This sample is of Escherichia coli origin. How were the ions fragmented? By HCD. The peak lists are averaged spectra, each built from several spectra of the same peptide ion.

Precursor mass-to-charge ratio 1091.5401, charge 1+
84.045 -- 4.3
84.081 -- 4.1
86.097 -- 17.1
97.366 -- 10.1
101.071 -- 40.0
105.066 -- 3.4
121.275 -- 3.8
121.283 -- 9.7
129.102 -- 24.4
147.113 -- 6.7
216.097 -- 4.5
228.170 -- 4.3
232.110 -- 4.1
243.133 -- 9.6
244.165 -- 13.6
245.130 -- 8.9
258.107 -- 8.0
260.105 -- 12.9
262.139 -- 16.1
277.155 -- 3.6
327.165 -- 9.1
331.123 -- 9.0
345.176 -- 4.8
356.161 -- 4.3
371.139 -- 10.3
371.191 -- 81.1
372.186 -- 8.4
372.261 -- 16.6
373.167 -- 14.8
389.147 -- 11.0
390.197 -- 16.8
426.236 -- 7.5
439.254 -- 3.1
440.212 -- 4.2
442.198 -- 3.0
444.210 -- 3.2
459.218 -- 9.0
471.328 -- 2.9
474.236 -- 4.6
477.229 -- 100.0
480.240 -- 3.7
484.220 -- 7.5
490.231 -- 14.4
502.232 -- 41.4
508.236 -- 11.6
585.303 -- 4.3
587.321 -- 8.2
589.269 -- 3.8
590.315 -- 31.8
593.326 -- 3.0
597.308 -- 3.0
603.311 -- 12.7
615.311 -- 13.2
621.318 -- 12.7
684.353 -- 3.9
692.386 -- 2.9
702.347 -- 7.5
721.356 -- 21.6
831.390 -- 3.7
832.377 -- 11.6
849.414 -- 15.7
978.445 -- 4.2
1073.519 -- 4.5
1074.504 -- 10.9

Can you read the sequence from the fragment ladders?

Precursor (1+) at m/z 1091.5401: neutral mass 1090.533 Da.

y series, C-terminal residue first, counted from water plus a proton (19.018):
y1 147.113: +128.095 = K
y2 262.139: +115.026 = D
y3 390.197: +128.058 = Q
y4 477.229: +87.032 = S
y5 590.315: +113.086 = L/I
y6 721.356: +131.041 = M
y7 849.414: +128.058 = Q
y8 978.445: +129.031 = E
The gap from the last y ion to the whole peptide (MH+) is 113.10, which corresponds to L/I

For the b series, read from the N-terminus and start from a proton (1.007):
b2 243.133: +242.126 = a gap consistent with E + L/I, or K + N
b3 371.191: +128.058 = Q
b4 502.232: +131.041 = M
b5 615.311: +113.079 = L/I
b6 702.347: +87.036 = S
From the last b ion up to MH+ less water: 371.18 = a stretch that the mass alone does not identify

Matched peptide: IEQMLSQDK. Calculated mass: 1090.533 Da. The ladders do not distinguish L from I.

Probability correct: 0.99
Peaks accounted for: y1 at 147.113, y2 at 262.139, y3 at 390.197, y4 at 477.229, y5 at 590.315, y6 at 721.356, y7 at 849.414, y8 at 978.445, b2 at 243.133, b3 at 371.191, b4 at 502.232, b5 at 615.311, b6 at 702.347, y1-H2O at 129.102, y3-H2O at 372.186, y4-H2O at 459.218, y7-NH3 at 832.377, b4-H2O at 484.220, b5-H2O at 597.308, a4 at 474.236, a5 at 587.321, parent-H2O at 1073.519, parent-NH3 at 1074.504, int SQ at 216.097, int QM-CO at 232.110, int ML at 245.130, int EQ at 258.107, int QM at 260.105, int SQD at 331.123, int EQM-H2O at 371.139, int EQM at 389.147, int LSQD at 444.210, imm(E-H2O) at 84.045, imm(K-NH3) at 84.081, imm(L/I) at 86.097, imm(Q) at 101.071